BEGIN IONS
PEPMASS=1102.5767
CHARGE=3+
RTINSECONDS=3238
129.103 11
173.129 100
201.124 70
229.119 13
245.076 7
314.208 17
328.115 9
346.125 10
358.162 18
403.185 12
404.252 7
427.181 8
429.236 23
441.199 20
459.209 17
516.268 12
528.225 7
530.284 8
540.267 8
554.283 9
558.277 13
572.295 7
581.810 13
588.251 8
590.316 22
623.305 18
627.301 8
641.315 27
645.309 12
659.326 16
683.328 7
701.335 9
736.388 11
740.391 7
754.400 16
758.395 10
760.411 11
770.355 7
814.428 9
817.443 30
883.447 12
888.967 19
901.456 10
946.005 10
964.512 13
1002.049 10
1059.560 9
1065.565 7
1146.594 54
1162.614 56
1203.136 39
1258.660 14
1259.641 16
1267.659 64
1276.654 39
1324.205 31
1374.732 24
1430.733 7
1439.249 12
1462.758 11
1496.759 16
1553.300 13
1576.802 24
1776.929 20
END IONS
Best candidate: SILDETIELSSDLISINSVNPTFGGIGEKEK
Chance of being right: 75%
Competing matches: SILDETIEISSDLISINSVNPTFGGIGEKEK, 25%
I/L variants: identical fragment masses.
Observed mass: 3304.708 Da
Ion assignments, taking the likeliest candidate:
y3 404.25
y5 590.32
y8 817.44
y9 964.51
y10 1065.57
y11 1162.61
y11^2+ 581.81
y12 1276.65
y14 1462.76
y15 1576.80
y17 1776.93
y17^2+ 888.97
y19^2+ 1002.05
y20^2+ 1059.56
y22^2+ 1146.59
y23^2+ 1203.14
y24^2+ 1267.66
y25^2+ 1324.21
y26^2+ 1374.73
y27^2+ 1439.25
y28^2+ 1496.76
y29^2+ 1553.30
b2 201.12
b3 314.21
b4 429.24
b5 558.28
b6 659.33
b8 901.46
y1-18 129.10
y4-17 516.27
y12-17 1259.64
y27-17^2+ 1430.73
b5-18 540.27
b6-18 641.32
b7-18 754.40
b8-18 883.45
a2 173.13
a5 530.28
int LD 229.12
int DE 245.08
int DET-18 328.12
int DET 346.13
int LDE 358.16
int LSSD 403.19
int LDET 459.21

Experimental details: Organisms in this study: Nitratidesulfovibrio vulgaris str. Hildenborough and Methanococcus maripaludis S2. Recorded for this sample: treatment: monoculture; material: whole cells; medium: CCMA medium, anaerobic, 37 °C; time: stationary phase. Proteolysis was carried out with trypsin. Precursors were fragmented using HCD; instrument: Orbitrap Exploris 480.